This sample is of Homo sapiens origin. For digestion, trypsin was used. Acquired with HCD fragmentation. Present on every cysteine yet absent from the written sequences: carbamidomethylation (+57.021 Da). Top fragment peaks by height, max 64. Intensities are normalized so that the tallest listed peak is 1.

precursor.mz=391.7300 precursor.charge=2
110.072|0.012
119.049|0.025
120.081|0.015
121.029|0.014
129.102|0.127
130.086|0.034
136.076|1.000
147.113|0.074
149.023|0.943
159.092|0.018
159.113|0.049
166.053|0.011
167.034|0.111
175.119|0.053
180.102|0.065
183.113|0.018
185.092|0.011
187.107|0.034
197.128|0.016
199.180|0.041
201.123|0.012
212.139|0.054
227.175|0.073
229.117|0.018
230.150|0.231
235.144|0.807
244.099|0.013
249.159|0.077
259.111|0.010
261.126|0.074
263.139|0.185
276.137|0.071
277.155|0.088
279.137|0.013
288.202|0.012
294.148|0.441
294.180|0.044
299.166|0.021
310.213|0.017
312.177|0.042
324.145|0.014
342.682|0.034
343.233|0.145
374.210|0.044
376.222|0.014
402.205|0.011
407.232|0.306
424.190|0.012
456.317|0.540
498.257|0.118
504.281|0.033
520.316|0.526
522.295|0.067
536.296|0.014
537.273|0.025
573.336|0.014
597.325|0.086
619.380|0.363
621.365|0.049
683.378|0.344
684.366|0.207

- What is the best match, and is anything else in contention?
    VYLLM[+15.9949]K, fairly high, 90%

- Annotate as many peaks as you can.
  - y1-H2O, 129.102
- y1-NH3, 130.086
- Imm-Y, 136.076
- y1, 147.113
- internal LL-CO, 199.180
- internal LL, 227.175
- y2-CH4SO, 230.150
- a2, 235.144
- internal YL-CO, 249.159
- internal LM[+15.9949], 261.126
- b2, 263.139
- y2-H2O, 276.137
- internal YL, 277.155
- y2, 294.148
- y3-CH4SO, 343.233
- internal LLM[+15.9949], 374.210
- b3, 376.222
- y3, 407.232
- y4-CH4SO, 456.317
- y4, 520.316
- internal YLLM[+15.9949], 537.273
- y5-CH4SO, 619.380
- y5, 683.378